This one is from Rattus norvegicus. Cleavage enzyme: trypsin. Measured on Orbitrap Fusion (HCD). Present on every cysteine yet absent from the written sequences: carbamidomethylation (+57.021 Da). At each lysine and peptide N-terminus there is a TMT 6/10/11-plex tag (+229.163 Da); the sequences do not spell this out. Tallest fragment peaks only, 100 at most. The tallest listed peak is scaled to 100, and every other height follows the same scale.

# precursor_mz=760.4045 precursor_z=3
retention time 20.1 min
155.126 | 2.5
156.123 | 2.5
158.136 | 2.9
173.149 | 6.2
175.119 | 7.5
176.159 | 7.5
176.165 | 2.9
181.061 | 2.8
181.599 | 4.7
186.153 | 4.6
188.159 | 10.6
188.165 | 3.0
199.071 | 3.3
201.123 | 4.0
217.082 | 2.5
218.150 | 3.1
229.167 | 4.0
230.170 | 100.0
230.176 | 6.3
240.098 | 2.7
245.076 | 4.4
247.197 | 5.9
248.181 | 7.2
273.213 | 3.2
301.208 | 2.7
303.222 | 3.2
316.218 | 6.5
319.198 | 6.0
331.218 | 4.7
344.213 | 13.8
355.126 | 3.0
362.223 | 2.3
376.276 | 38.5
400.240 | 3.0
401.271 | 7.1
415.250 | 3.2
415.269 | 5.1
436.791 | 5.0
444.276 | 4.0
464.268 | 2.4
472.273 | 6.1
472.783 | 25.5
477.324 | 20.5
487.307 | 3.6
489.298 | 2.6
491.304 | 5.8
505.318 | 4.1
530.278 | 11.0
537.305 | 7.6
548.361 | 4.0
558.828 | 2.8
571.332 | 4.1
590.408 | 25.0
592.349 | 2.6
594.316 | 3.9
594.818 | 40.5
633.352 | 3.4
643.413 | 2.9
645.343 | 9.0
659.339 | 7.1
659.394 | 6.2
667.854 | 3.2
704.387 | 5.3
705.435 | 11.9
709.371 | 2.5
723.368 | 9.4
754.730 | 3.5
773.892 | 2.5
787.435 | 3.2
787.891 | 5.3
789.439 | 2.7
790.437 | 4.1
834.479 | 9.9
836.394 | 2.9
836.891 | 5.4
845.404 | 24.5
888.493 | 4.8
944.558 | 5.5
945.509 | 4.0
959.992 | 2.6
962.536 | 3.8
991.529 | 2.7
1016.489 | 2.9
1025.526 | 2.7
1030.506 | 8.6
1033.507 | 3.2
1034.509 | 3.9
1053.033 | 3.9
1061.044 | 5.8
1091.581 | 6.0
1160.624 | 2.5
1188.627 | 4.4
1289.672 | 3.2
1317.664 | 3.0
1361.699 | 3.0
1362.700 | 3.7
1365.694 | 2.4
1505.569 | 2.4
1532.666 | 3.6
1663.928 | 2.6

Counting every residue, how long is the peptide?
Length: 13 residues.

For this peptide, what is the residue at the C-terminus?
The residue is lysine (K).

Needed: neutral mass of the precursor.
2278.192 Da = 3 × (m/z − 1.00728).

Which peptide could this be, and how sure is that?
NQKDEDEQEDLTK
Match probability: 0.99

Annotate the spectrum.
int(DE-CO) = 217.082, whole tag = 230.170, int(DE) = 245.076, a1 = 316.218, b1 = 344.213, y1 = 376.276, b3(2+) = 415.269, a2 = 444.276, b4-NH3(2+) = 464.268, b2 = 472.273, b4(2+) = 472.783, y2 = 477.324, b5(2+) = 537.305, y3 = 590.408, b6(2+) = 594.818, b7(2+) = 659.339, y4 = 705.435, b8(2+) = 723.368, precursor-NH3(3+) = 754.730, b9(2+) = 787.891, y5 = 834.479, b10-H2O(2+) = 836.394, b10-NH3(2+) = 836.891, b10(2+) = 845.404, b4 = 944.558, y6-NH3 = 945.509, y12-NH3(2+) = 959.992, y6 = 962.536, y7 = 1091.581, b6 = 1188.627, a7 = 1289.672, b7 = 1317.664

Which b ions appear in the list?
b1, b2, b3, b4, b5, b6, b7, b8, b9 and b10.

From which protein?
SWI/SNF related, matrix associated, actin dependent regulator of chromatin, subfamily c, member 1 (Predicted), isoform CRA_a (Smarcc1, A6I3D4), residues 356 to 368 (not unique: other genes encoding it, 1).

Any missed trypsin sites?
Missed after K3; count 1.

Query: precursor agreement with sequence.
The theoretical value, m/z 760.4038, yields a relative error of +0.9 ppm.